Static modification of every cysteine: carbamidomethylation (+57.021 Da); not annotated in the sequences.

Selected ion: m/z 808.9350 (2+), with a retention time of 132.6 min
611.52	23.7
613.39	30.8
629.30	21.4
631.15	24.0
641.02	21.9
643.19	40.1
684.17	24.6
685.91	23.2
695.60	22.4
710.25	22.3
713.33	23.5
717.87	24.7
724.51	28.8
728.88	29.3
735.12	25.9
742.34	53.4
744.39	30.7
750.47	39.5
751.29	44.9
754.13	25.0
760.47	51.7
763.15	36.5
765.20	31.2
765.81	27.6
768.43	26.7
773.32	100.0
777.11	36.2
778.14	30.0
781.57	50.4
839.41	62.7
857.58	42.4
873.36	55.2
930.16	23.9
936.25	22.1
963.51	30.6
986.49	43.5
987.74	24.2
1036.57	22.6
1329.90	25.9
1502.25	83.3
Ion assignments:
631.15 → y6
744.39 → y7
857.58 → y8
760.47 → b7
873.36 → b8
986.49 → b9
1329.90 → b12
629.30 → b6-18
742.34 → b7-18
Possible peptides:
1. DISTETIILELTATP (prob. 0.85)
2. IDSTETIILELTATP (prob. 0.05)
Modified residues: none; Molecular formula: C71H121N15O27; Theoretical neutral mass: 1615.8556 Da; Error: -0.1 ppm; Matched intensity: 25%; Cleavages seen: 4 of 14; Taxon: Schizosaccharomyces pombe; Measured neutral mass: 1615.855 Da

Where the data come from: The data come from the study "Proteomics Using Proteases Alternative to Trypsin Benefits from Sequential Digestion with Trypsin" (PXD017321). Origin (species): Schizosaccharomyces pombe OY26. Sample details: strain: oy26; material: whole cell lysate; extract: in-gel digest with AspN. The proteins underwent Asp-N digestion. Instrument: LTQ Orbitrap Elite (fragmentation by CID). Fragment masses are of low resolution, good to about 0.5 m/z.